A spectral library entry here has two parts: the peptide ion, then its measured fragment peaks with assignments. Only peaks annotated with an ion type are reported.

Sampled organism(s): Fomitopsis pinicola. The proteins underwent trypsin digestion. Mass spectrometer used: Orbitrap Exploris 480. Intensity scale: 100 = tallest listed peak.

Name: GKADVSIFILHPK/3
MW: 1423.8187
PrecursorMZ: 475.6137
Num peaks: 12
120.081 100 b(3)-H2O++
129.102 67 y(1)-H2O
130.086 10 y(1)-NH3
147.113 15 y(1)
244.165 38 y(2)
364.193 14 y(3)-NH3
471.258 13 b(5)
494.305 14 y(4)
540.284 16 b(6)-H2O
558.292 21 b(6)
607.396 22 y(5)
754.465 23 y(6)
Assignment confidence: 0.99